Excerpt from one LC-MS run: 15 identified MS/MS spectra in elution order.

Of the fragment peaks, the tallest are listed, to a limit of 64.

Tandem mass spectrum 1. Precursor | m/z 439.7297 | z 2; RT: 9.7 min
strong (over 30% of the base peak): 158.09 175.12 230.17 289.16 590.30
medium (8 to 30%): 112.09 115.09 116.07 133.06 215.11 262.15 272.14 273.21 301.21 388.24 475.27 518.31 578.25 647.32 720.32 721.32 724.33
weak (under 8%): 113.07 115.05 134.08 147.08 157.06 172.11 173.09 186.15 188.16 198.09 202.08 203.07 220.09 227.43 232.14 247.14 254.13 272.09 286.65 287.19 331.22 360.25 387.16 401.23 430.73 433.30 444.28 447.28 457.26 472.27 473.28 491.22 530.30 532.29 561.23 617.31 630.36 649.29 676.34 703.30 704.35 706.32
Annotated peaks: y3 (289.16), y1-NH3 (158.09), y1 (175.12), intact tag (230.17), b4 (590.30), Imm-R-NH3 (112.09), b1 (301.21), b5 (647.32), a1 (273.21), y3-NH3 (272.14), y2-NH3 (215.11), y6 (578.25), b3 (475.27), b2 (388.24), b3-H2O (457.26), y2 (232.14), y4-NH3 (387.16), precursor-H2O 2+ (430.73), internal GG (115.05), internal SD (203.07), y5 (491.22), a3 (447.28), a2 (360.25), y6-NH3 (561.23)
ID: [TMT6plex]-ASSDGGR (0.99)
Modifications: a TMT 6/10/11-plex tag on the N-terminus
Explained intensity: 62%
Taxon: Homo sapiens
Neutral mass: 877.445 Da
Stretches of unproven order: none

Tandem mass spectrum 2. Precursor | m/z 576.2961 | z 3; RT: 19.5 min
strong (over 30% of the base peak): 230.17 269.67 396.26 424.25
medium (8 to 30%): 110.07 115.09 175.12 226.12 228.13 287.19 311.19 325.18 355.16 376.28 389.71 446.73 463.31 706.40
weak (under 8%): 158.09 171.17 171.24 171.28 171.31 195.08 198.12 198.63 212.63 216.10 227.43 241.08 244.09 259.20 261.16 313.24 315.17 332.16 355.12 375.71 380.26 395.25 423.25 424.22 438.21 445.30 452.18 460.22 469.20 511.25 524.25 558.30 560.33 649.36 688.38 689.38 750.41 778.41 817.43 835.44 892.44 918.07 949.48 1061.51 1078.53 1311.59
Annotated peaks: b2 (424.25), a2 (396.26), intact tag (230.17), b1 (287.19), y1 (376.28), y2 (463.31), b4 2+ (325.18), internal PQ (226.12), b5 2+ (389.71), Imm-H (110.07), y4 (706.40), b6 2+ (446.73), internal PQE (355.16), b2 2+ (212.63), y3-NH3 (560.33), internal PQ-CO (198.12), y5 (835.44), b6-NH3 2+ (438.21), internal PQEN (469.20), internal EN (244.09), b7 2+ (511.25), y5-H2O (817.43), a1 (259.20), y4-H2O (688.38), y7 (1078.53), internal EN-CO (216.10), y6 (949.48), b4 (649.36), a5 (750.41), y2-H2O (445.30), b5 (778.41), b3 2+ (261.16), b6 (892.44)
ID: [TMT6plex]-GHPQENEENSK[TMT6plex] (0.99)
Modifications: a TMT 6/10/11-plex tag on the N-terminus and a TMT 6/10/11-plex tag on K11
Explained intensity: 68%
Taxon: Homo sapiens
Neutral mass: 1725.866 Da
Stretches of unproven order: E8-N9

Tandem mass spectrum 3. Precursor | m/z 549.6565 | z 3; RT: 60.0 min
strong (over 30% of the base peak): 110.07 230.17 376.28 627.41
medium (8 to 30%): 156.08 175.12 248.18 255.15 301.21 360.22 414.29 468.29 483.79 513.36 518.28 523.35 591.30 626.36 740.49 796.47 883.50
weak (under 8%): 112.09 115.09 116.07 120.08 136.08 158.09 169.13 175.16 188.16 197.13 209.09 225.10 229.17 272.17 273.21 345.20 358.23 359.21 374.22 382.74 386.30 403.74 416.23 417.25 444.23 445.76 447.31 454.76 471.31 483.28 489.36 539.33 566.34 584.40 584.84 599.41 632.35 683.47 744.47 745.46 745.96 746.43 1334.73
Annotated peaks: Imm-H (110.07), intact tag (230.17), b4 (627.41), y1 (175.12), b2 (414.29), y2-NH3 (255.15), b3 (513.36), y9 (883.50), y8 (796.47), y6 (626.36), y4 (468.29), b1 (301.21), b5-NH3 2+ (374.22), y2 (272.17), internal PV-CO (169.13), b6-H2O 2+ (417.25), y1-NH3 (158.09), b5 2+ (382.74), a1 (273.21), a4 (599.41), y5 (539.33), b7-H2O 2+ (445.76), Imm-R-NH3 (112.09), internal HS (225.10), b7 2+ (454.76), a2 (386.30), internal PV (197.13)
ID: [TMT6plex]-ALVNHSGLSAPVPR (0.99)
Modifications: a TMT 6/10/11-plex tag on the N-terminus
Explained intensity: 58%
Taxon: Homo sapiens
Neutral mass: 1645.948 Da
Stretches of unproven order: P11-V12

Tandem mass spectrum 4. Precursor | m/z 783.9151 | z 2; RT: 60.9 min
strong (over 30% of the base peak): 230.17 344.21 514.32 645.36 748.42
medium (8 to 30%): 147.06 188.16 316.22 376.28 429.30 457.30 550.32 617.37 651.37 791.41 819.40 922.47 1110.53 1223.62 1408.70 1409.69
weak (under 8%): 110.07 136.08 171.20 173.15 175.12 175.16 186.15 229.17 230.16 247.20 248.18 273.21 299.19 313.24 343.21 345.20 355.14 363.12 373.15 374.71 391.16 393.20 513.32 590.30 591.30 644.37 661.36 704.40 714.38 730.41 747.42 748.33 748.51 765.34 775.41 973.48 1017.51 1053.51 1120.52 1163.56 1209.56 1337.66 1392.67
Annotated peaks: intact tag (230.17), b1 (344.21), y4 (748.42), b3 (514.32), b4 (645.36), a5 (791.41), b5 (819.40), y2 (550.32), a2 (429.30), y5 (922.47), y1 (376.28), b2 (457.30), y7 (1110.53), a1 (316.22), a4 (617.37), y3 (651.37), y8 (1223.62), precursor-NH3 2+ (775.41), internal C[+71.0371]PT (373.15), y6 (1053.51), internal C[+71.0371]PT-H2O (355.14), b7 (1017.51), y4-H2O (730.41), internal GMC[+71.0371] (363.12), y4 2+ (374.71)
ID: [+229.1629]-NIGMC[+71.0371]PTC[+71.0371]K[+229.1629] (0.90)
Taxon: Homo sapiens
Neutral mass: 1565.816 Da

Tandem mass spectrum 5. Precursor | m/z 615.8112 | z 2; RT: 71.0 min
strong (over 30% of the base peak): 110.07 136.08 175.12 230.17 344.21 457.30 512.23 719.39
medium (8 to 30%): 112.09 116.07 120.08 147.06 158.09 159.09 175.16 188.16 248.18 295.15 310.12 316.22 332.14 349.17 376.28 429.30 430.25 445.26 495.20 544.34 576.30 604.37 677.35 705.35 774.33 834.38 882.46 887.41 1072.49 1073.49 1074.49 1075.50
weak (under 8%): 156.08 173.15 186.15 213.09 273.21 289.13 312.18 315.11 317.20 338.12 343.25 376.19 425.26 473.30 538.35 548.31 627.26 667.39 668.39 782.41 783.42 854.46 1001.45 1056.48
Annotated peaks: intact tag (230.17), b4 (719.39), y3 (512.23), y1 (175.12), Imm-Y (136.08), b1 (344.21), b2 (457.30), y2-NH3 (332.14), y1-NH3 (158.09), Imm-F (120.08), a2 (429.30), Imm-R-NH3 (112.09), b3 (604.37), y5 (774.33), y6 (887.41), a1 (316.22), b5 (882.46), internal YC[+71.0371]-CO (310.12), y2 (349.17), y3-NH3 (495.20), internal YC[+71.0371] (338.12), y4 (627.26), internal IFD (376.19), a5 (854.46)
ID: [+229.1629]-NIFDYC[+71.0371]R (0.90)
Taxon: Homo sapiens
Neutral mass: 1229.608 Da
Likely interfering peptide: [TMT6plex]-SQMEEVQDELIHR/3 at m/z 614.98, with y2 (312.18), y3 (425.26), b2 (445.26), y4 (538.35), b3 (576.30), y5 (667.39), b4 (705.35), y6 (782.41), b5 (834.38)

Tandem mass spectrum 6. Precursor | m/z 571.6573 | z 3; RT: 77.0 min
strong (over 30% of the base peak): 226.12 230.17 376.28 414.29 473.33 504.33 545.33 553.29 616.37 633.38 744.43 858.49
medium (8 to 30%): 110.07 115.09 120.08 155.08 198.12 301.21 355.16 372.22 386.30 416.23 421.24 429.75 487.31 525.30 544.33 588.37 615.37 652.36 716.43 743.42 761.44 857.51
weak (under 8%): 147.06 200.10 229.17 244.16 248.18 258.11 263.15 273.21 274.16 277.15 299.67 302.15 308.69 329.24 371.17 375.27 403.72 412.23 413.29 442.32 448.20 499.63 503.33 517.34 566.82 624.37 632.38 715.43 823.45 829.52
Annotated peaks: intact tag (230.17), y1 (376.28), y2 (473.33), b3 (553.29), Imm-H (110.07), b2 (416.23), b4 (652.36), y4-NH3 2+ (372.22), a3 (525.30), Imm-F (120.08), b3 2+ (277.15), a4 (624.37), internal PGF (302.15), b6 2+ (403.72)
ID: [+229.1629]-GEHVPGFC[+71.0371]LPK[+229.1629] (0.90)
Taxon: Homo sapiens
Neutral mass: 1711.950 Da
Likely interfering peptide: [TMT6plex]-AIMAQLPQEQK[TMT6plex]/3 at m/z 572.34, with b2 (414.29), y2 (504.33), b3 (545.33), b4 (616.37), y3 (633.38), b5 (744.43), y4 (761.44), b6 (857.51), y5 (858.49)

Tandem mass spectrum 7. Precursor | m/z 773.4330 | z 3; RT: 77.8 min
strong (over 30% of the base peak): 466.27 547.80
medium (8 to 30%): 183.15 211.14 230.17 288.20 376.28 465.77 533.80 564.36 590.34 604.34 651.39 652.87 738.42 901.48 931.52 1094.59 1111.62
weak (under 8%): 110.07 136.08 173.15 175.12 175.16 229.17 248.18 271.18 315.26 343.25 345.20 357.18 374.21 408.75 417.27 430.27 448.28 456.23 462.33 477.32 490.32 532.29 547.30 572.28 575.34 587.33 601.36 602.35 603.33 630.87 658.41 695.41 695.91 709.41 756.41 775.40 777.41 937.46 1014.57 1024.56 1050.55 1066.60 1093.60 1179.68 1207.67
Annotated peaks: b4 2+ (466.27), b5 2+ (547.80), b6 2+ (604.34), intact tag (230.17), y5 (738.42), y6 (901.48), b4 (931.52), y8 (1111.62), internal LP-CO (183.15), y4 (651.39), b5 (1094.59), y1 (376.28), internal LP (211.14), b7 2+ (652.87), y3 (564.36), y2 (477.32), Imm-Y (136.08), b6 (1207.67), a6 (1179.68), y7 (1014.57), b8 2+ (709.41), a5 (1066.60), b1 (345.20), y8-H2O (1093.60), b3 2+ (408.75), internal YLP (374.21), internal K[TMT6plex]ND (587.33)
ID: [TMT6plex]-DK[TMT6plex]NDYLPLYSSSTK[TMT6plex] (0.99)
Modifications: a TMT 6/10/11-plex tag on the N-terminus, a TMT 6/10/11-plex tag on K2 and a TMT 6/10/11-plex tag on K14
Explained intensity: 72%
Taxon: Homo sapiens
Neutral mass: 2317.277 Da
Stretches of unproven order: K2-N3

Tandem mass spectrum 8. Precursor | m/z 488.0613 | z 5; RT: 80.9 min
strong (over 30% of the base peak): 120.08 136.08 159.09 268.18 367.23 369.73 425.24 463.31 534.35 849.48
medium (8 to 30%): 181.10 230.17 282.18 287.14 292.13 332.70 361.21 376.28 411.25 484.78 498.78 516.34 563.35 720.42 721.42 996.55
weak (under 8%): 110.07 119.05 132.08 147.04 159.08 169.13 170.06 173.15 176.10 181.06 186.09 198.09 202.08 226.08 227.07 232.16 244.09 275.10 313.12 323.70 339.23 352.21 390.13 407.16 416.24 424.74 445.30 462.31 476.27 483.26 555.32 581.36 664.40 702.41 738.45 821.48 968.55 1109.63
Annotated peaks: Imm-F (120.08), Imm-Y (136.08), y2 (463.31), Imm-W (159.09), b6 2+ (425.24), b1 (367.23), y3 (534.35), b6 (849.48), b7 2+ (498.78), b3 (563.35), y1 (376.28), intact tag (230.17), b5 (721.42), b4 2+ (332.70), b3 2+ (282.18), y3-H2O (516.34), b5 2+ (361.21), internal TGQ (287.14), y4 (720.42), internal YQ (292.13), b7 (996.55), b4-H2O 2+ (323.70), internal QD (244.09), b5-H2O 2+ (352.21), internal TG (159.08), b4 (664.40), a1 (339.23), a6 (821.48), internal YQD (407.16), b8 2+ (555.32), y2-H2O (445.30), internal GQ (186.09), internal PVTGQ (483.26), internal SN (202.08), b8 (1109.63), b6-H2O 2+ (416.24), Imm-H (110.07), y4-H2O (702.41), y2 2+ (232.16), a7 (968.55)
ID: [TMT6plex]-HPVTGQFLYQDSNWASK[TMT6plex] (0.99)
Modifications: a TMT 6/10/11-plex tag on the N-terminus and a TMT 6/10/11-plex tag on K17
Explained intensity: 81%
Taxon: Homo sapiens
Neutral mass: 2435.270 Da
Stretches of unproven order: P2-V3, Y9-N13

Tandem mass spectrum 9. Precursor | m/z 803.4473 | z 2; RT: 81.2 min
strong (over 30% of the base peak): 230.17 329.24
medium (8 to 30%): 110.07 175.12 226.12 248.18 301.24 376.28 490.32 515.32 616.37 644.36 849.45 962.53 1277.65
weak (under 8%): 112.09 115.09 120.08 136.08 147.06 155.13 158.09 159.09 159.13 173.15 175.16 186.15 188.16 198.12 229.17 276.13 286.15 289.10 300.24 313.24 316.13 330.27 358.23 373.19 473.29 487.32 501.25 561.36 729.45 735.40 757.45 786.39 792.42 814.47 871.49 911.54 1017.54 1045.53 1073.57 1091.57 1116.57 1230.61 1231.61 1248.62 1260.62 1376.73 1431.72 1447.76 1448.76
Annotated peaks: intact tag (230.17), b1 (329.24), b3 (644.36), a1 (301.24), y6 (849.45), y1 (376.28), y7 (962.53), b2 (515.32), y9 (1277.65), a3 (616.37), y2 (490.32), b4 (757.45), y3 (561.36), y8 (1091.57), y5 (792.42), a7 (1017.54), b6 (871.49), y4 (735.40), b5 (814.47), Imm-W (159.09), a2 (487.32), b7 (1045.53), internal WE (316.13), a4 (729.45), y2-NH3 (473.29), b9 (1230.61), y8-H2O (1073.57), b8 (1116.57), y9-NH3 (1260.62), internal GGC[+71.0371] (289.10)
ID: [+229.1629]-VWELGGC[+71.0371]ANK[+229.1629] (0.90)
Taxon: Homo sapiens
Neutral mass: 1604.880 Da

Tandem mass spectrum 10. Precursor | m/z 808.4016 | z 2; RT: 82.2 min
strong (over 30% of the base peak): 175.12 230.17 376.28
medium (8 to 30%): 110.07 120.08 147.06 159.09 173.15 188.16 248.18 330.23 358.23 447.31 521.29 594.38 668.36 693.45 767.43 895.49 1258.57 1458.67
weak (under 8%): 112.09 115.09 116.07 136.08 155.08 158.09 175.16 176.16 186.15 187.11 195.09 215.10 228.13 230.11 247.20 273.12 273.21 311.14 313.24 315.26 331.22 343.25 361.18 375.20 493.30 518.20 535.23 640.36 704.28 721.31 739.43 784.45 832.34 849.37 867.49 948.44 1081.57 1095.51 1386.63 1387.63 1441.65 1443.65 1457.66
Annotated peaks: intact tag (230.17), y1 (175.12), b1 (358.23), b3 (668.36), b5 (895.49), Imm-F (120.08), a1 (330.23), Imm-W (159.09), b4 (767.43), b2 (521.29), y9 (1258.57), y1-NH3 (158.09), Imm-Y (136.08), y2-NH3 (273.12), y8 (1095.51), y6 (849.37), internal YF (311.14), y4-NH3 (518.20), a3 (640.36), y4 (535.23), a2 (493.30), Imm-R-NH3 (112.09), y5 (721.31), y5-NH3 (704.28), y7 (948.44), internal VQ (228.13), internal FVQ (375.20), a4 (739.43), y3 (361.18), a5 (867.49), y6-NH3 (832.34), b6 (1081.57)
ID: [+229.1629]-QYFVQWC[+71.0371]ADR (0.90)
Taxon: Homo sapiens
Neutral mass: 1614.789 Da

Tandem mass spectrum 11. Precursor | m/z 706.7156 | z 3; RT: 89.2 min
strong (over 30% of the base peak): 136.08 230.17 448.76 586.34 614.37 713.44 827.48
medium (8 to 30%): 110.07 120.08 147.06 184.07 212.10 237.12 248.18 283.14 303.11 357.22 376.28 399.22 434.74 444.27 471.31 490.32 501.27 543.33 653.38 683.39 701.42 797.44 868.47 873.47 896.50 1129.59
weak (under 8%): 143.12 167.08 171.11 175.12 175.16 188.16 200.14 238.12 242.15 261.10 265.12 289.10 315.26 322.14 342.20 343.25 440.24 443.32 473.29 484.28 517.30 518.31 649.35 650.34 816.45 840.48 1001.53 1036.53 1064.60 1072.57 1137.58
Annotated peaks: b4 (586.34), intact tag (230.17), Imm-Y (136.08), y2 (490.32), y1 (376.28), b7 (868.47), y3 (653.38), b6 (797.44), y5 (873.47), b3 (471.31), internal PNA (283.14), b5 (683.39), a7 (840.48), y4 (816.45), y6 (1036.53), y7 (1137.58), a3 (443.32), b9-H2O (1064.60), y2-NH3 (473.29), internal TYG (322.14)
ID: [TMT6plex]-AGIDPNAITYGYYNK[TMT6plex] (0.99)
Modifications: a TMT 6/10/11-plex tag on the N-terminus and a TMT 6/10/11-plex tag on K15
Explained intensity: 44%
Taxon: Homo sapiens
Neutral mass: 2117.125 Da
Stretches of unproven order: A1-I3

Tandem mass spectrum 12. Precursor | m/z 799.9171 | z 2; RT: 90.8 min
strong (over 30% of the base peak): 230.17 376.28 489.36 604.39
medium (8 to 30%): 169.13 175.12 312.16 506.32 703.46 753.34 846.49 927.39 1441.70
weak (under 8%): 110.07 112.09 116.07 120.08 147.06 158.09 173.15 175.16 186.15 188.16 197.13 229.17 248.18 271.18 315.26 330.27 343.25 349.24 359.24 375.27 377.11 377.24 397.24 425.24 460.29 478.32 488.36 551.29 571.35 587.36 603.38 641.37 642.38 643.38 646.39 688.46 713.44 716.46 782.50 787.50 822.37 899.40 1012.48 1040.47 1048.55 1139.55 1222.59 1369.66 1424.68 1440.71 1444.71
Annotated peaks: intact tag (230.17), y1 (175.12), b4 (753.34), y7 (846.49), b5 (927.39), b6 (1040.47), b1 (377.24), y10 (1222.59), a1 (349.24), b2 (551.29), y2-NH3 (271.18), y1-NH3 (158.09), b7 (1139.55), a5 (899.40), y9 (1048.55), y3 (359.24), Imm-F (120.08), y4 (460.29), Imm-R-NH3 (112.09), a6 (1012.48)
ID: [+229.1629]-FC[+71.0371]SDC[+71.0371]IVTALR (0.90)
Taxon: Homo sapiens
Neutral mass: 1597.820 Da

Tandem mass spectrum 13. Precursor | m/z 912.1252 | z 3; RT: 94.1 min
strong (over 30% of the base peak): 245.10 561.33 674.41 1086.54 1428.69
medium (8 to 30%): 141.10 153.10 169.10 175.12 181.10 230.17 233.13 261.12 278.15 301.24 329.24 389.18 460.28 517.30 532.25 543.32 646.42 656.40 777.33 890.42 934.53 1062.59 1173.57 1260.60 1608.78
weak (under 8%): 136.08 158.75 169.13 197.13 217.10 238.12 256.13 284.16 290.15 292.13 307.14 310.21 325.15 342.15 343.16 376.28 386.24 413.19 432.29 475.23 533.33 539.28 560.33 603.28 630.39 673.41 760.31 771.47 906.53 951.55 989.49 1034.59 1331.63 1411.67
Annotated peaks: b4 (674.41), b3 (561.33), y14 (1428.69), internal PM[+15.9949] (245.10), y10 (1086.54), y12 (1260.60), b4-H2O (656.40), b2 (460.28), b1 (329.24), y1 (175.12), internal PYQ (389.18), a4 (646.42), y7 (777.33), b6 (934.53), b7 (1062.59), internal PY-CO (233.13), b3-H2O (543.32), y8 (890.42), y11 (1173.57), intact tag (230.17), internal PA (169.10), internal PY (261.12), internal PA-CO (141.10), y16-CH4SO (1608.78), y5 (532.25), a1 (301.24), y6 (603.28), a3 (533.33), a6 (906.53), internal PV (197.13), internal PV-CO (169.13), y13 (1331.63), internal YQ (292.13), a7 (1034.59), internal PM[+15.9949]PA (413.19), internal PM[+15.9949]-CO (217.10), y4 2+ (238.12), b5 (771.47), y9 (989.49), internal PAS (256.13), y7-NH3 (760.31), internal PASSPV (539.28), internal PASS (343.16), y14-NH3 (1411.67), internal SPV (284.16), Imm-Y (136.08), y2 (290.15), y4 (475.23), internal PM[+15.9949]P (342.15), internal PVI (310.21), a2 (432.29)
ID: [+229.1629]-VMTIPYQPM[+15.9949]PASSPVIC[+71.0371]AGGQDR (0.90)
Taxon: Homo sapiens
Neutral mass: 2733.354 Da

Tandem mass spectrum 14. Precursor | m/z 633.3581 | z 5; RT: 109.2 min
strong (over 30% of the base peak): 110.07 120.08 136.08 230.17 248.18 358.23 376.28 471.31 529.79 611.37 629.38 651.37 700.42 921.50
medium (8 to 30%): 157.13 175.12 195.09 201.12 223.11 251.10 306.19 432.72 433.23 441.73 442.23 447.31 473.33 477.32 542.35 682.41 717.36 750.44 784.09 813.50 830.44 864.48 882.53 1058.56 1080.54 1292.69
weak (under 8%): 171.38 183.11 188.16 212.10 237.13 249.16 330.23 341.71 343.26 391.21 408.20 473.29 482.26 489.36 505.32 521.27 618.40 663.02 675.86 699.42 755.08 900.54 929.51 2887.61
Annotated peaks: Imm-H (110.07), intact tag (230.17), b5 (700.42), Imm-Y (136.08), y1 (376.28), y6 (921.50), b4 (629.38), b1 (358.23), b2 (471.31), y7 2+ (529.79), y3 (651.37), b4-H2O (611.37), y2 (477.32), b3 (542.35), internal SY-CO (223.11), internal EDK[+229.1629]D (717.36), y5 (864.48), y4 (750.44), b5-H2O (682.41), y16 3+ (784.09), internal HG (195.09), b7-H2O (882.53), b6 (813.50), internal LS (201.12), internal SY (251.10), y7 (1058.56), internal VHGN (408.20), internal DK[+229.1629] (473.29), y15 3+ (755.08), y12 2+ (929.51), a1 (330.23), internal LS-H2O (183.11), y7-NH3 2+ (521.27), internal VH (237.13), b7 (900.54), y13 3+ (663.02)
ID: [+229.1629]-QLASALSYLEDK[+229.1629]DLVHGNVC[+71.0371]TK[+229.1629] (0.90)
Taxon: Homo sapiens
Neutral mass: 3161.754 Da

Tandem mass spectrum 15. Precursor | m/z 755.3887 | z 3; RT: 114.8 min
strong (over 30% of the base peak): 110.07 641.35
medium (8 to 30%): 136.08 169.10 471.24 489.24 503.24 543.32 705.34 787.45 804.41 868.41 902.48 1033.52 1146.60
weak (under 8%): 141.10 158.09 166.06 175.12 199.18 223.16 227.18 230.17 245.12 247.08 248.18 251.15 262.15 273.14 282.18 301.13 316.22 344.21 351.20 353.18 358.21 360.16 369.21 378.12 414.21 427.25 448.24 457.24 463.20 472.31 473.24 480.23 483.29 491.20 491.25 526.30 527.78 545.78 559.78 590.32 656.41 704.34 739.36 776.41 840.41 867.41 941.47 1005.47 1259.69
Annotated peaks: Imm-H (110.07), b4-CH4SO (641.35), b5 (868.41), b4 (705.34), b5-CH4SO (804.41), y7 (787.45), y9 (1033.52), y5 (543.32), y10 (1146.60), b6 2+ (503.24), Imm-Y (136.08), internal PA (169.10), y8 (902.48), y5-NH3 (526.30), y1 (175.12), y11 (1259.69), internal YH (301.13), internal IPA (282.18), internal IMD (360.16), a5 (840.41), internal YH-CO (273.14), internal MD (247.08), b2 (491.25), b1 (344.21), internal MDM (378.12), y6 (656.41), internal HL-CO (223.16), internal YHL (414.21), y2-NH3 (245.12), intact tag (230.17), a1 (316.22), internal PA-CO (141.10), internal HL (251.15), b10 2+ (739.36), y3-NH3 (358.21), b2-CH4SO (427.25), internal LI-CO (199.18), b7 2+ (559.78), b3 (590.32), y1-NH3 (158.09), y2 (262.15), b2-H2O (473.24), internal IMDM (491.20), b6 (1005.47), internal PAIS (369.21), b6-CH4SO (941.47), internal LI (227.18)
ID: [TMT6plex]-NM[Oxidation]VDYHLIMDMIPAISR (0.99)
Modifications: a TMT 6/10/11-plex tag on the N-terminus and oxidation on M2
Explained intensity: 88%
Taxon: Homo sapiens
Neutral mass: 2263.144 Da
Stretches of unproven order: P13-I15

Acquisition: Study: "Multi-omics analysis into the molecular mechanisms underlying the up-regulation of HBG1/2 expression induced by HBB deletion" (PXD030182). The material is from Homo sapiens. The sample: strain: HUDEP2; material: cells; mixed conditions: wild type and HBB knockout. Digest: trypsin. Instrument: LTQ Orbitrap; fragmentation: HCD.